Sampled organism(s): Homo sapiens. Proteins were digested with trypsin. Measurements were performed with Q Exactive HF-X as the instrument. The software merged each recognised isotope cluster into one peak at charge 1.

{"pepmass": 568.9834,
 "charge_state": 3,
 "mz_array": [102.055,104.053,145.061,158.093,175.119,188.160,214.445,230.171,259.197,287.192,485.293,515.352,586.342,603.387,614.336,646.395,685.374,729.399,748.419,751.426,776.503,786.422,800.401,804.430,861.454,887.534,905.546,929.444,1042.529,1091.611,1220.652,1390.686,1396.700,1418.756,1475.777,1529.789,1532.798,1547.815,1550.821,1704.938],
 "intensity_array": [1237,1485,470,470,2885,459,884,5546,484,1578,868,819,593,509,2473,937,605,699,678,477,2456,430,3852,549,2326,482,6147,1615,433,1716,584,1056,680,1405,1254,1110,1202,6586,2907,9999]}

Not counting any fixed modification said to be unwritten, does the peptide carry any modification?
Yes, modified as follows: a TMT 6/10/11-plex tag on the N-terminus and a TMT 6/10/11-plex tag on K10.

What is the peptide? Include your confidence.
(tmt)-GPTEADELMK(tmt)R, confident

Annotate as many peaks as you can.
102.055 imm E, 104.053 imm M, 158.093 y1-17, 175.119 y1, 230.171 intact tag, 259.197 a1, 287.192 b1, 485.293 b3, 515.352 y2-17, 586.342 a4, 614.336 b4, 646.395 y3-17, 685.374 b5, 776.503 y4, 800.401 b6, 887.534 y5-18, 905.546 y5, 929.444 b7, 1042.529 b8, 1091.611 y7, 1220.652 y8, 1418.756 y10, 1704.938 p

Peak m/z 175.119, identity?
The m/z 175.119 peak is y1, meaning the last residue (R), charge 1+.

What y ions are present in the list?
y1, y4, y5, y7, y8 and y10.

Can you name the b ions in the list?
b1, b3, b4, b5, b6, b7 and b8.

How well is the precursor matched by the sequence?
A theoretical m/z of 568.9833 puts the error at +0.1 ppm.